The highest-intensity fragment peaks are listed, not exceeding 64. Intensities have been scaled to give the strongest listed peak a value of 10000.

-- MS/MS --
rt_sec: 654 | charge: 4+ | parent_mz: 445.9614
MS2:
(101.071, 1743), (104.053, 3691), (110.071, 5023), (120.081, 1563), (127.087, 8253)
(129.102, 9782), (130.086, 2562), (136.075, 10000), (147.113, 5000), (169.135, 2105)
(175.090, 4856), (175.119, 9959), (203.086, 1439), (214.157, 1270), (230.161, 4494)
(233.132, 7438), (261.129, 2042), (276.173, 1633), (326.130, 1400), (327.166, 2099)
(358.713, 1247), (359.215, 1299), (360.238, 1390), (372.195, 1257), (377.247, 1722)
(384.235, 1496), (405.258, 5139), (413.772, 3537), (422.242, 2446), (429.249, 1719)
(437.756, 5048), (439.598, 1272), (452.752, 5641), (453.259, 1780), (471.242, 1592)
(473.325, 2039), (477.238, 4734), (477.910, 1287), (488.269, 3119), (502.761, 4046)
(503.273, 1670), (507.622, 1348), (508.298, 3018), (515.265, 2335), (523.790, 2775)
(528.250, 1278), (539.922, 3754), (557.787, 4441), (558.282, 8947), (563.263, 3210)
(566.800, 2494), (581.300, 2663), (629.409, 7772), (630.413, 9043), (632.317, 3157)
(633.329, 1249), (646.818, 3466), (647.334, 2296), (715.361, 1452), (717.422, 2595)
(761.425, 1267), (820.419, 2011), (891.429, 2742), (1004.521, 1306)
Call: YGMHMDAASTAADKRR
Confidence: 0.99
Mods: none
Elemental formula: C72H117N25O24S2
Calculated mass: 1779.8145 Da
Precursor mass error: +1.1 ppm
Cleavages seen: 10 of 15
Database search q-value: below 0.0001
Protein match: Beta-phosphoglucomutase family hydrolase (Amuc_1649, B2UM24)
Measured neutral mass: 1779.816 Da
Stretches of unproven order: G2-M3, S9-T10, A11-D13, K14-R15
Ion assignments:
136.075  imm(Y)
175.119  y1
452.752  y8 2+
110.071  imm(H)
477.238  y13 3+
230.161  y3 2+
539.922  y15 3+
104.053  imm(M)
646.818  y12 2+
488.269  y9 2+
523.790  y10 2+
581.300  y11 2+
715.361  y13 2+
326.130  int GMH
358.713  y6 2+

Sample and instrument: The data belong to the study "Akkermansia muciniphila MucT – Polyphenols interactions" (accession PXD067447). organism=Akkermansia muciniphila ATCC BAA-835. Conditions of this sample: strain: MucT (ATCC BAA-835); material: cells; medium: basal medium; treatment: vehicle control; time: 21 h. Proteolysis: trypsin. Instrument and fragmentation method: Orbitrap Exploris 480, HCD.